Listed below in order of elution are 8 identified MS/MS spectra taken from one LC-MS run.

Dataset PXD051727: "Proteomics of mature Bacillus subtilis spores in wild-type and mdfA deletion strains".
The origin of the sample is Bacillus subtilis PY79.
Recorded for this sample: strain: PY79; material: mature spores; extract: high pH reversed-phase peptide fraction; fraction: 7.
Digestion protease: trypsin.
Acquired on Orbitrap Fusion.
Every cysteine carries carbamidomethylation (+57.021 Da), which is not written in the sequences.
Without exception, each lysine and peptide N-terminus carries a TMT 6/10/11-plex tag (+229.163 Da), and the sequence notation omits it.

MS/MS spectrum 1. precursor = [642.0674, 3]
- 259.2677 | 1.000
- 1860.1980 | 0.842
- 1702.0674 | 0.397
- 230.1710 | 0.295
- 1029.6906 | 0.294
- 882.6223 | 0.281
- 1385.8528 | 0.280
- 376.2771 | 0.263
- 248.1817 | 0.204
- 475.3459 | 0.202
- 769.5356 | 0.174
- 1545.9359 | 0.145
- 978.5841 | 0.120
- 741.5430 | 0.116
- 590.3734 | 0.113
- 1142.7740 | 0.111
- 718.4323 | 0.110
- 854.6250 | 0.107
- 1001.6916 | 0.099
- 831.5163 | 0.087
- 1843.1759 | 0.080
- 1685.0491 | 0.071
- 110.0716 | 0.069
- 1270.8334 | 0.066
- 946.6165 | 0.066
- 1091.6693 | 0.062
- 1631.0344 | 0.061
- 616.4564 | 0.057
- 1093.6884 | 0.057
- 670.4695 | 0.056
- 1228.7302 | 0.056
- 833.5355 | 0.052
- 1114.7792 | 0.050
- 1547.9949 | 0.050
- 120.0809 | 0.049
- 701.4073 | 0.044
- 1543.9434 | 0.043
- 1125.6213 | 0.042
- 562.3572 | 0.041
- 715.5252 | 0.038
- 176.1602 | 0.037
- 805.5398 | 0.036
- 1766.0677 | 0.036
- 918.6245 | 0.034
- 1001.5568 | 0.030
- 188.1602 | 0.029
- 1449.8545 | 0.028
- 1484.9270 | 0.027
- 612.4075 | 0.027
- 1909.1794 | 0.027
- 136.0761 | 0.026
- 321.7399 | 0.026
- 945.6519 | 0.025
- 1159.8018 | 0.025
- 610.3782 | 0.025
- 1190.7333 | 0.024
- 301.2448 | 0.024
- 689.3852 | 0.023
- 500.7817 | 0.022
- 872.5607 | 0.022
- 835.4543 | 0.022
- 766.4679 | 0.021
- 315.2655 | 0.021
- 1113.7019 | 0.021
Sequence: M[Oxidation]KVIFLQDVK (confident, 99%)
Chemical formula: C81[13C]12H157N16[15N]3O21S; Explained intensity: 43%
Fragment ions: Imm-F at 120.0809, whole tag at 230.1710, y1 at 376.2771, y2 at 475.3459, y3 at 590.3734, b2-CH4SO at 670.4695, y4-NH3 at 701.4073, y4 at 718.4323, b3-CH4SO at 769.5356, a3 at 805.5398, y5 at 831.5163, b3 at 833.5355, b4-CH4SO at 882.6223, a4 at 918.6245, b4 at 946.6165, y6 at 978.5841, b5-CH4SO at 1029.6906, y7 at 1091.6693, b5 at 1093.6884, b6-CH4SO at 1142.7740, y8 at 1190.7333, b7-CH4SO at 1270.8334, b8-CH4SO at 1385.8528, b8 at 1449.8545, b9-CH4SO at 1484.9270, y9 at 1547.9949

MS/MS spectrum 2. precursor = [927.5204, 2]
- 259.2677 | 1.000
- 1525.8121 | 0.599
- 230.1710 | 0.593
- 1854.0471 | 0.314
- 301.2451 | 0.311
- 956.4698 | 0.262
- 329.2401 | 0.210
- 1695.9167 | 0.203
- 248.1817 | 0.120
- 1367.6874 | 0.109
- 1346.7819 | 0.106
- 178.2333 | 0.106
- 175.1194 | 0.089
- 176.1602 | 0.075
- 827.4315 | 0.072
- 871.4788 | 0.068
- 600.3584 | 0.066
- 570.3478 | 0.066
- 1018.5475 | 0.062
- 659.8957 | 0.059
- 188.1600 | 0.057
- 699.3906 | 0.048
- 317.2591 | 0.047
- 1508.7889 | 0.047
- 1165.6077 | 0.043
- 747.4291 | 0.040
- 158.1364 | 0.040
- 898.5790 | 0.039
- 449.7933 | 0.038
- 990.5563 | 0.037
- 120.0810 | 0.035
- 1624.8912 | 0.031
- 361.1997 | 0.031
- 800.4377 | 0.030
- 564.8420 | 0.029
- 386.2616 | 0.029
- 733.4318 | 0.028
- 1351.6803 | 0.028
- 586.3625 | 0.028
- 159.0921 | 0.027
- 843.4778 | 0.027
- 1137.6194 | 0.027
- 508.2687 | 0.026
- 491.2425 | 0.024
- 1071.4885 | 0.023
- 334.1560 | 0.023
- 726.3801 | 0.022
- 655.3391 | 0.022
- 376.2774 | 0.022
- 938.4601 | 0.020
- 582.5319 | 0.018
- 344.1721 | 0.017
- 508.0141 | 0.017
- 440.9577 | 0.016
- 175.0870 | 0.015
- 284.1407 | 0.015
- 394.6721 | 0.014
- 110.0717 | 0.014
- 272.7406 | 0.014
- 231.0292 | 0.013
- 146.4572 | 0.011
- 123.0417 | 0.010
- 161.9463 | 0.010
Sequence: VPKDETAFFWR (confident, 99%)
Chemical formula: C83[13C]8H134N18[15N]2O21; Explained intensity: 57%
Fragment ions: Imm-F at 120.0810, Imm-W at 159.0921, y1 at 175.1194, whole tag at 230.1710, a1 at 301.2451, b1 at 329.2401, y2-NH3 at 344.1721, y2 at 361.1997, y3-NH3 at 491.2425, y3 at 508.2687, b6 2+ at 564.8420, PKD internal at 570.3478, b7 2+ at 600.3584, y4 at 655.3391, PKDE internal at 699.3906, y5 at 726.3801, b9 2+ at 747.4291, PKDET internal at 800.4377, y6 at 827.4315, PKDETA internal at 871.4788, b4 at 898.5790, y7-H2O at 938.4601, y7 at 956.4698, y8 at 1071.4885, b8 at 1346.7819, y10-NH3 at 1508.7889, y10 at 1525.8121, precursor at 1854.0471

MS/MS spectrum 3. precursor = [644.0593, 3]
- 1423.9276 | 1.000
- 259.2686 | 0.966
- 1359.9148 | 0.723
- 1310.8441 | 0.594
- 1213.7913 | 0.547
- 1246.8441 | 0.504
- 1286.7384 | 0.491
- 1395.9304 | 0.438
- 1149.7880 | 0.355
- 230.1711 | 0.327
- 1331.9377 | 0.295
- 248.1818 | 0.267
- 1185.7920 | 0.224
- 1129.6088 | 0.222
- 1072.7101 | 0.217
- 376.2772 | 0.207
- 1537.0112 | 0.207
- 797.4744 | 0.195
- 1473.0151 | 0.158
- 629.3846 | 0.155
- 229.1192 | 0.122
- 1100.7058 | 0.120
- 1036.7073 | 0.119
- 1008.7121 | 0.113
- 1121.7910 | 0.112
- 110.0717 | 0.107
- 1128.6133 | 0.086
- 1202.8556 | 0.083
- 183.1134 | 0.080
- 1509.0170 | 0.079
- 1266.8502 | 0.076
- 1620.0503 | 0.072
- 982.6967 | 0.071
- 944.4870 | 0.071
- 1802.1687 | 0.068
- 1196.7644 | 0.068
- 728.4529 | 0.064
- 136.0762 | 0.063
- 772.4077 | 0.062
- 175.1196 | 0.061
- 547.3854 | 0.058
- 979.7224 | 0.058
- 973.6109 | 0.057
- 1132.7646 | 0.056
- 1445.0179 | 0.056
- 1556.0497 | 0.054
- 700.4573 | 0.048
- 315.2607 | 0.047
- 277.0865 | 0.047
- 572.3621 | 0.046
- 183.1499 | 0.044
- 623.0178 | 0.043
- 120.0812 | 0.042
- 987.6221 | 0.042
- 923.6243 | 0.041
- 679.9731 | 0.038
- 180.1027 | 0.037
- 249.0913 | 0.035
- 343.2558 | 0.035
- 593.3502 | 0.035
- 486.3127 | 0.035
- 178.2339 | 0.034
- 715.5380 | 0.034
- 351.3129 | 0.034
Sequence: RKPM[Oxidation]IIPIIM[Oxidation]EV (probable, 95%)
Chemical formula: C82[13C]8H158N18[15N]2O21S2; Explained intensity: 49%
Fragment ions: y2-H2O at 229.1192, whole tag at 230.1711, a2 at 715.5380, b4-CH4SO at 923.6243, b4 at 987.6221, b5-CH4SO at 1036.7073, a5 at 1072.7101, b5 at 1100.7058, b6-CH4SO at 1149.7880, a6 at 1185.7920, b6-NH3 at 1196.7644, b6 at 1213.7913, b7-CH4SO at 1246.8441, b7 at 1310.8441, a8 at 1395.9304, b8 at 1423.9276, b9-CH4SO at 1473.0151, a9 at 1509.0170, b9 at 1537.0112, b10-CH4SO at 1620.0503

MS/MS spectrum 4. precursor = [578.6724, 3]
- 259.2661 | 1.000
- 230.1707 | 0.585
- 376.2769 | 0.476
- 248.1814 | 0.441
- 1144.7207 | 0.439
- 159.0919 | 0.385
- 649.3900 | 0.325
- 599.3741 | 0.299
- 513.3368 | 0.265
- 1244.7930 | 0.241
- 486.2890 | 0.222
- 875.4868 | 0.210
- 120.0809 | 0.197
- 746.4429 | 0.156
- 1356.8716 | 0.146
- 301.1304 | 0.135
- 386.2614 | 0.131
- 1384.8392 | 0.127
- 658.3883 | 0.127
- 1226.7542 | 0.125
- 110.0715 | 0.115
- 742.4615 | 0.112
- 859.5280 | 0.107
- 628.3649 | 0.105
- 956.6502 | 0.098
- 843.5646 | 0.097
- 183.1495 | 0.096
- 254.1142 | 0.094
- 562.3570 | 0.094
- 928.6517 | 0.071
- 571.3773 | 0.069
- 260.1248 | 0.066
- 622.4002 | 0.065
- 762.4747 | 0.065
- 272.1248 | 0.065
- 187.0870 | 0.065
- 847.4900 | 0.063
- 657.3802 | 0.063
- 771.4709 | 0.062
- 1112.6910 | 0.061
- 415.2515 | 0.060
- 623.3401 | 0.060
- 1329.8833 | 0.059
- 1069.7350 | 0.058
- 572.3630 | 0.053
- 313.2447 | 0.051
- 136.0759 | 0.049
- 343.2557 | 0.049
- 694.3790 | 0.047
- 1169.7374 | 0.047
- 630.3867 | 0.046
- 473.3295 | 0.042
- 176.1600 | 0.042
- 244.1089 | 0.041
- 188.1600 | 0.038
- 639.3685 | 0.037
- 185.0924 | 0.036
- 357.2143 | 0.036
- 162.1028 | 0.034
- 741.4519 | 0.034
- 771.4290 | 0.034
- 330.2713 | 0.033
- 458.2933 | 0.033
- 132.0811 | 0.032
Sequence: GQAIFEPISWK (confident, 99%)
Chemical formula: C77[13C]8H130N16[15N]2O20; Explained intensity: 38%
Fragment ions: Imm-F at 120.0809, Imm-W at 159.0919, whole tag at 230.1707, y1 at 376.2769, b2 at 415.2515, a3 at 458.2933, b3 at 486.2890, y2 at 562.3570, a4 at 571.3773, b4 at 599.3741, y3 at 649.3900, b5 at 746.4429, y4 at 762.4747, a6 at 847.4900, y5 at 859.5280, b6 at 875.4868

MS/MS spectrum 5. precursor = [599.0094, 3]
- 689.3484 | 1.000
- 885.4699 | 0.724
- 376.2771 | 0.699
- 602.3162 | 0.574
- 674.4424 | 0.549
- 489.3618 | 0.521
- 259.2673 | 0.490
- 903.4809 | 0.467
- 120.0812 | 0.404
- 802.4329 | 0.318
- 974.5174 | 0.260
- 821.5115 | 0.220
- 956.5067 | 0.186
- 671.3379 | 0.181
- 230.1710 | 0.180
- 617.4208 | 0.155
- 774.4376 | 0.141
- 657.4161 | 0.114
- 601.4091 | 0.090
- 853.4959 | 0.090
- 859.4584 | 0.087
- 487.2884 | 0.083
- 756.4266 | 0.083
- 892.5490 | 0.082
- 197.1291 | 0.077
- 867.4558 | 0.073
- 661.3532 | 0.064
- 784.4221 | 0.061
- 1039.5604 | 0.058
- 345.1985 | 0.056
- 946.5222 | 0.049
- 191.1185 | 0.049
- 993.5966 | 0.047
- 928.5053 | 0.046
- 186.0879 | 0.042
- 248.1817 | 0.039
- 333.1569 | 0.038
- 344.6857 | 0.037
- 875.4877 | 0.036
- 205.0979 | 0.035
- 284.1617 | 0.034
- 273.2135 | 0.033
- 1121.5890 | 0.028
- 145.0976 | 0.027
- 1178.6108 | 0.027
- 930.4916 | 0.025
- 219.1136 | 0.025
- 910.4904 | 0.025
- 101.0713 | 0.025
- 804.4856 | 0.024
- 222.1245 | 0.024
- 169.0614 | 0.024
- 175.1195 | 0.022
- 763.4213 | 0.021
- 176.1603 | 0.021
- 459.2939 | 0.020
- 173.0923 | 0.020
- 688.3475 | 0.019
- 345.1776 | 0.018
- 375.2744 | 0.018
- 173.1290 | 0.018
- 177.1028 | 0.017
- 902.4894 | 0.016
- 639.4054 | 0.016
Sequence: AWDSITAFGQLK (confident, 99%)
Chemical formula: C78[13C]8H133N17[15N]2O22; Explained intensity: 83%
Fragment ions: Imm-Q at 101.0713, Imm-F at 120.0812, TA-CO internal at 145.0976, TA internal at 173.0923, FG-CO internal at 177.1028, GQ internal at 186.0879, AF-CO internal at 191.1185, FG internal at 205.0979, AF internal at 219.1136, whole tag at 230.1710, a1 at 273.2135, FGQ internal at 333.1569, y1 at 376.2771, a2 at 459.2939, b2 at 487.2884, y2 at 489.3618, b3 at 602.3162, y3 at 617.4208, y4-NH3 at 657.4161, a4 at 661.3532, b4-H2O at 671.3379, y4 at 674.4424, b4 at 689.3484, a5 at 774.4376, b5-H2O at 784.4221, b5 at 802.4329, y5-NH3 at 804.4856, y5 at 821.5115, a6 at 875.4877, b6-H2O at 885.4699, y6 at 892.5490, b6 at 903.4809, a7 at 946.5222, b7-H2O at 956.5067, b7 at 974.5174, y7 at 993.5966, b8 at 1121.5890, b9 at 1178.6108

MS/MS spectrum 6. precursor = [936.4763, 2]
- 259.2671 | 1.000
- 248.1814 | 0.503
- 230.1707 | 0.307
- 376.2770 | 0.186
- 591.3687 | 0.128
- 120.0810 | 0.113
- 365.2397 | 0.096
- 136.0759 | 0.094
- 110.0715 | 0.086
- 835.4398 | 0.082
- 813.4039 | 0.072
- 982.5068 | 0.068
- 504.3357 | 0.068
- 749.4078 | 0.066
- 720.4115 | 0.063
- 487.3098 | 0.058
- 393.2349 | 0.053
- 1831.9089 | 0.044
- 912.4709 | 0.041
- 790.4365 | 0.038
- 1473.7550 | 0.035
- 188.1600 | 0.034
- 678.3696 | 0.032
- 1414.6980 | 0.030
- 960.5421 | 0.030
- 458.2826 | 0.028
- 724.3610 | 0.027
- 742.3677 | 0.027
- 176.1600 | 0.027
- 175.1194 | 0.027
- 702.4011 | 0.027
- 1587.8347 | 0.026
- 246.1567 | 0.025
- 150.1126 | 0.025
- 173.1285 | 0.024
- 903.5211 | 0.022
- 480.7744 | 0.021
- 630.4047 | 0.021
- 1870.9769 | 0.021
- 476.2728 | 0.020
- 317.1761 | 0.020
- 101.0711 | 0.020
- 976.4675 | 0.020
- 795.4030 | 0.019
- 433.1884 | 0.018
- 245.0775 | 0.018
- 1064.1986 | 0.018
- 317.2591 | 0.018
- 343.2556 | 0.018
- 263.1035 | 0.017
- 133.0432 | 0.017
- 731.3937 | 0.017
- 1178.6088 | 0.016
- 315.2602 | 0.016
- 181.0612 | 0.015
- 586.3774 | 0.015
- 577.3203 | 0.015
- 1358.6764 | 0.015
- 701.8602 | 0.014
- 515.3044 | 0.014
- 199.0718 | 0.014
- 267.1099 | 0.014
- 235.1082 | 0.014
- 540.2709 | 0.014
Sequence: IDGVYGWGTYWAVR (probable, 90%)
Chemical formula: C87[13C]4H127N20[15N]O22; Explained intensity: 15%
Fragment ions: Imm-Y at 136.0759, y1 at 175.1194, whole tag at 230.1707, a1 at 315.2602, b1 at 343.2556, b2 at 458.2826, a3 at 487.3098, b3 at 515.3044, b9 at 1178.6088, y12 at 1414.6980

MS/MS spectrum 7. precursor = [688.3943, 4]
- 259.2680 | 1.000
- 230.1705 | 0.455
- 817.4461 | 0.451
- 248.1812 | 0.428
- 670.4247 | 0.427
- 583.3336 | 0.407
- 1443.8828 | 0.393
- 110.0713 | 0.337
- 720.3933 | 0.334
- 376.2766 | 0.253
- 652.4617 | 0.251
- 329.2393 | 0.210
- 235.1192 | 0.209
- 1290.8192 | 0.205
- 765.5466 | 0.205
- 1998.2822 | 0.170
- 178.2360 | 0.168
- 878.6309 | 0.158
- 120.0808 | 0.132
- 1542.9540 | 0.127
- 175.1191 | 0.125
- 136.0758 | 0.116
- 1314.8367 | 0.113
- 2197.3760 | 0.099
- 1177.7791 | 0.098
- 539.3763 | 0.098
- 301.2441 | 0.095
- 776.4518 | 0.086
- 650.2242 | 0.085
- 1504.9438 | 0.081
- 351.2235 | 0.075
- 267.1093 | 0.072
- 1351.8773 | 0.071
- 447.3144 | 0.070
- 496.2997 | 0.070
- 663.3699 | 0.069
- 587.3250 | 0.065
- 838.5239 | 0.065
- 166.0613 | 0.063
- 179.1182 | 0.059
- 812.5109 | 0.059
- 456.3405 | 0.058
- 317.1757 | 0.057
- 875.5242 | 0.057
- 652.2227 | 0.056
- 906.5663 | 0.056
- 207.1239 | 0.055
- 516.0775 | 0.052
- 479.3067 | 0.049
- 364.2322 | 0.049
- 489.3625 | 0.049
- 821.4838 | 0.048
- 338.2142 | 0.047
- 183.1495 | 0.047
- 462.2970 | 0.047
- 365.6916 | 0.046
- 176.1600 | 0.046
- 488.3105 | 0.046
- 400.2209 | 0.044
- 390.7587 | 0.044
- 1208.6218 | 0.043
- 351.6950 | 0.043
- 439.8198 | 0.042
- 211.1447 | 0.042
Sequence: VPILLLLGEHEVIYDPHSALHR (confident, 99%)
Chemical formula: C125[13C]4H205N32[15N]O33; Explained intensity: 50%
Fragment ions: Imm-H at 110.0713, Imm-Y at 136.0758, y1 at 175.1191, PI-CO internal at 183.1495, PH-CO internal at 207.1239, PI internal at 211.1447, whole tag at 230.1705, PH internal at 235.1192, EH internal at 267.1093, a1 at 301.2441, b1 at 329.2393, y6-H2O 2+ at 351.6950, y7-H2O 2+ at 400.2209, y4 at 496.2997, b3 at 539.3763, y5 at 583.3336, b4 at 652.4617, y6 at 720.3933, b5 at 765.5466, y7 at 817.4461, b6 at 878.6309, b9 at 1177.7791, y10 at 1208.6218, b10 at 1314.8367, b11 at 1443.8828, b12 at 1542.9540

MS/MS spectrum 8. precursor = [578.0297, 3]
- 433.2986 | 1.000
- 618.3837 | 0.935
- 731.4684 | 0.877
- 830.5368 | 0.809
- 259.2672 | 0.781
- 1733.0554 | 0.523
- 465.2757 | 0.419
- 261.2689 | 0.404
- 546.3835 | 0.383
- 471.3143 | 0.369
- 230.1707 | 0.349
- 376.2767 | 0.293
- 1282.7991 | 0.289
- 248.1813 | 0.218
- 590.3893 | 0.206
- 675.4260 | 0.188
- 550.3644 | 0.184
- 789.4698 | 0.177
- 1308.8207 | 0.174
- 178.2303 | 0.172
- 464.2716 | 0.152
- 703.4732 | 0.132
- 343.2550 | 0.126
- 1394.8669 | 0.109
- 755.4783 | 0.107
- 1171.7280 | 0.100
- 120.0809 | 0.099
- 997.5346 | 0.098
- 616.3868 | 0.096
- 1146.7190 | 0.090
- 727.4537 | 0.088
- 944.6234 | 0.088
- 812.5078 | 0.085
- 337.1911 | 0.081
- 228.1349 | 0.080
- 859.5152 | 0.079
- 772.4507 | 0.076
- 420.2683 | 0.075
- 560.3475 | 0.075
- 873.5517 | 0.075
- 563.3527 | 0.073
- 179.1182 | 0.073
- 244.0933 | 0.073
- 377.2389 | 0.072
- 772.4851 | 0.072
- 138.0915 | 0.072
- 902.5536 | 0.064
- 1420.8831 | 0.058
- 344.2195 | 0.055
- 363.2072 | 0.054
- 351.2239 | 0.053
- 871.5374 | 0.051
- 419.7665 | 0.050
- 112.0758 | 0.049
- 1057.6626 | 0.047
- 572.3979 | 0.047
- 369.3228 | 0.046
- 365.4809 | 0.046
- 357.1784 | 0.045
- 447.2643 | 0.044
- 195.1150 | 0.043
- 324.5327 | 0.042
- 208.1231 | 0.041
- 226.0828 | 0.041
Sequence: IQFIVLNELGK (confident, 99%)
Chemical formula: C76[13C]8H140N16[15N]2O20; Explained intensity: 53%
Fragment ions: Imm-F at 120.0809, NE-H2O internal at 226.0828, LN internal at 228.1349, whole tag at 230.1707, NE internal at 244.0933, b1 at 343.2550, LNE internal at 357.1784, y1 at 376.2767, y2 at 433.2986, b2 at 471.3143, y3 at 546.3835, a3 at 590.3893, b3 at 618.3837, y4 at 675.4260, a4 at 703.4732, b4 at 731.4684, y5 at 789.4698, b5 at 830.5368, y6 at 902.5536, b7 at 1057.6626